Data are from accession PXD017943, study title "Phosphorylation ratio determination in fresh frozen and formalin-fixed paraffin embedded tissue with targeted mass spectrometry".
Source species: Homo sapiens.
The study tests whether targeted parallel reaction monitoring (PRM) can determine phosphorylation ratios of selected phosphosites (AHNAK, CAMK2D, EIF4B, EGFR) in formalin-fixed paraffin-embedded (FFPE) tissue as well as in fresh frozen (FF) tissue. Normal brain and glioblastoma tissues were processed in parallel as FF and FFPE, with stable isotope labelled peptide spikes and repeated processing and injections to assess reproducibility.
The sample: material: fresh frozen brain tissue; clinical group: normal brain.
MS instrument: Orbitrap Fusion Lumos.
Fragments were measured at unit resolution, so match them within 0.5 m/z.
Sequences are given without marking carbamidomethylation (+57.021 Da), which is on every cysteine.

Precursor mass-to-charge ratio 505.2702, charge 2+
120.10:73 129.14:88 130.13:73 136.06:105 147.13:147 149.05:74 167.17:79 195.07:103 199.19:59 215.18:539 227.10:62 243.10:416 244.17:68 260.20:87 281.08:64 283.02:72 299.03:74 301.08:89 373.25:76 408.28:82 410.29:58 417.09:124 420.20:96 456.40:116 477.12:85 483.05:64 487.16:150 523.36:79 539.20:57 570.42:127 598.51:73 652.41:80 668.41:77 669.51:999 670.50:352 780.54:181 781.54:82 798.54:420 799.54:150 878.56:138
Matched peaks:
y1: 147.13
y2: 260.20
y3: 373.25
y5: 668.41
b2: 243.10
y1-H2O: 129.14
y5-H3PO4: 570.42
y6-H3PO4: 669.51
y7-H3PO4: 798.54
y7-H2O: 878.56
b5-H3PO4: 539.20
b6-H3PO4: 652.41
a2: 215.18
prec-H3PO4^2+: 456.40
y6-H3PO4 iso1: 670.50
y7-H3PO4 iso1: 799.54
Putative IDs:
1) IEVS[+79.9663]QLLK	possible
2) LEVS[+79.9663]QILK	possible
The I/L forms fit the peaks equally well.